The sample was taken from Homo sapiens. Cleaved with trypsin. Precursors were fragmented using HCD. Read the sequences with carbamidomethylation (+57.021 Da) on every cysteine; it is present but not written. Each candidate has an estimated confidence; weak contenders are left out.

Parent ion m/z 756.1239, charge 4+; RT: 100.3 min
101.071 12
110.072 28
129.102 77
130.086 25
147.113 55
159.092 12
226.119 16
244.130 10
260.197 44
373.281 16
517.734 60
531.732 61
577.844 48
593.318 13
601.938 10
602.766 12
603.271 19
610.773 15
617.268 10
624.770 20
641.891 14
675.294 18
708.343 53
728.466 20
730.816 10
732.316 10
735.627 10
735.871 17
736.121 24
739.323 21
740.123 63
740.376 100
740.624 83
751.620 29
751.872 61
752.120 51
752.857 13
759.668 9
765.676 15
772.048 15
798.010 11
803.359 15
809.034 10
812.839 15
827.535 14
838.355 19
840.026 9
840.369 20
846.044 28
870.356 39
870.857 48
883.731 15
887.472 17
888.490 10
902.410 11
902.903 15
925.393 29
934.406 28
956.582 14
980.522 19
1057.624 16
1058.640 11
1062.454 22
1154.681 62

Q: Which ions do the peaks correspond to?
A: {"y1 +K": 147.113, "y2 +I": 260.197, "y3 +L": 373.281, "y6 +NQI": 728.466, "y7 +V": 827.535, "y8 +E": 956.582, "y9 +T": 1057.624, "y10 +P": 1154.681, "y10++": 577.844, "y11++ +K": 641.891, "y15++": 887.472, "y16++ +W": 980.522, "y19+++ +CGH": 772.048, "b5": 593.318, "b6 +D": 708.343, "b8 +CG": 925.393, "b9 +H": 1062.454, "b9++": 531.732, "b10++ +W": 624.770, "b11++ +T": 675.294, "b12++ +Q": 739.323, "b13++ +M[Oxidation]": 812.839, "b14++ +D": 870.356, "b15++ +K": 934.406, "b18+++ +PTE": 732.316, "b20+++ +VN": 803.359, "b21+++ +Q": 846.044, "b22+++ +I": 883.731, "y1-H2O": 129.102, "y1-NH3": 130.086, "b12-NH3++": 730.816, "prec-CH4SO++++": 740.123, "prec-H2O++++": 751.620, "prec-NH3++++": 751.872, "internal-DK": 244.130, "imm(Q)": 101.071, "imm(H)": 110.072, "imm(W)": 159.092, "prec-CH4SO++++ isotope": 740.376, "prec-CH4SO++++ 2nd isotope": 740.624, "prec-NH3++++ isotope": 752.120, "b14++ isotope": 870.857}

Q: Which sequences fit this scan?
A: RGHIEDCGHWTQM[Oxidation]DKPTEVNQILIK (very high)

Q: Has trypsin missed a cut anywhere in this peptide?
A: Count: 1. Location: after R1.

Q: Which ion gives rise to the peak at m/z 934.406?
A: m/z 934.406 corresponds to b15++, i.e. the first 15 residues (RGHIEDCGHWTQMDK), charge 2+.